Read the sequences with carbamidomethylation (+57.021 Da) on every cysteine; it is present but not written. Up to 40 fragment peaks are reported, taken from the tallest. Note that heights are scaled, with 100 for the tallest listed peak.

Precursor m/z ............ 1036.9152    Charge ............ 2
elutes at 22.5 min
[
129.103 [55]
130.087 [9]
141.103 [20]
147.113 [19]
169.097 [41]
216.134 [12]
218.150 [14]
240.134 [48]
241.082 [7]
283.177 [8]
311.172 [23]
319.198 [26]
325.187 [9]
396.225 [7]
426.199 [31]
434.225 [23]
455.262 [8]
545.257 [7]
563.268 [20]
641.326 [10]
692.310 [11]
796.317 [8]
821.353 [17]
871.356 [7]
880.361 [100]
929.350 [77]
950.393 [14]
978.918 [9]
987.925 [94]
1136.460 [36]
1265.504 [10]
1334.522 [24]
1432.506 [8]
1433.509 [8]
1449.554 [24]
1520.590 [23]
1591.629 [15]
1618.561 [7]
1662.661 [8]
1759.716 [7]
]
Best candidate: SKPAAADS[Phospho]EGEEEEEDTAK
Match confidence: 99%
Could also be: none
PTMs: phosphorylation on S8
Elemental formula: C79H126N21O42P
Monoisotopic mass: 2071.8107 Da
Bond coverage: 13 of 18
Protein: ATP-binding cassette sub-family F member 1 (Abcf1, Q6P542)
Protein's organism: Mus musculus
Measured neutral mass: 2071.816 Da
Residues whose order the peaks leave open: S1-K2, P3-A5, A6-D7, G10-E11
Labelled peaks:
147.113,y1
218.150,y2
319.198,y3
434.225,y4
563.268,y5
692.310,y6
821.353,y7
950.393,y8
1136.460,y10
1265.504,y11
1432.506,y12
1618.561,y14
929.350,y17^2
216.134,b2
455.262,b5
641.326,b7
129.103,y1-H2O
130.087,y1-NH3
545.257,y5-H2O
1334.522,y12-H3PO4
1449.554,y13-H3PO4
1520.590,y14-H3PO4
1591.629,y15-H3PO4
796.317,y15-H3PO4^2
1662.661,y16-H3PO4
1759.716,y17-H3PO4
880.361,y17-H3PO4^2
987.925,precursor-H3PO4^2
141.103,PA-CO internal
169.097,PA internal
240.134,PAA internal
311.172,PAAA internal
426.199,PAAAD internal
1433.509,y12 isotope

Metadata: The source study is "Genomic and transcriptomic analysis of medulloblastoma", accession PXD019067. The sample material stems from Mus musculus. Experimental condition: material: cerebellar neural progenitor cells (primary culture); extract: phosphopeptides. The proteins had been digested by trypsin. Spectra from LTQ Orbitrap Elite.